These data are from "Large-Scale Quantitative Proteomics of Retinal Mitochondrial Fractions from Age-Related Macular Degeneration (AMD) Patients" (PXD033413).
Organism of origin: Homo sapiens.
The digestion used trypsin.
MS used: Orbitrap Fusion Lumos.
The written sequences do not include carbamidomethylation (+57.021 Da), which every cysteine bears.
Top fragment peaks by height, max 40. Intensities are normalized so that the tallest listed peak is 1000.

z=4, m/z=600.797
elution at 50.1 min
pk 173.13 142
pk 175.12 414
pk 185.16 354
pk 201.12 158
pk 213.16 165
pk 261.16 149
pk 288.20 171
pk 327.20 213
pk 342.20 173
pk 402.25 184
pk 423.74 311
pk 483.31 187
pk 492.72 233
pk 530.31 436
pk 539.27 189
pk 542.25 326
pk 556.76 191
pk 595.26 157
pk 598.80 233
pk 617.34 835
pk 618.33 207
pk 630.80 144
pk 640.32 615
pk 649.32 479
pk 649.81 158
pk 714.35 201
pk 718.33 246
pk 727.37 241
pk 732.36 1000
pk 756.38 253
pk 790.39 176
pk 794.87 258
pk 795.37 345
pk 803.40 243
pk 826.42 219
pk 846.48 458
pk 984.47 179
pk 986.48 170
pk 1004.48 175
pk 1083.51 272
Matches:
1. TTACYHHLVLTVGGSADSQNLR, 0.99
Molecular formula: C101H162N32O34S | Monoisotopic mass: 2399.1652 Da | Share of listed intensity explained: 64% | Backbone bonds with an ion: 13 of 21 | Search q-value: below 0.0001 | From protein: Regulator of G-protein signaling 9-binding protein (RGS9BP, Q6ZS82) | Location: 16-37 | Species: Homo sapiens | Order not shown by the fragments: T1-L8, G14-S15
Peak identities: TV-CO internal 173.13, y1 175.12, LV-CO internal 185.16, TV internal 201.12, LV internal 213.16, y2 288.20, y3 402.25, b8++ 492.72, y4 530.31, b9++ 542.25, b10++ 598.80, y5 617.34, b11-H2O++ 640.32, b11++ 649.32, y6-H2O 714.35, b13++ 727.37, y6 732.36, b15-H2O++ 790.39, y7 803.40, y10-H2O 986.48, y10 1004.48, b9 1083.51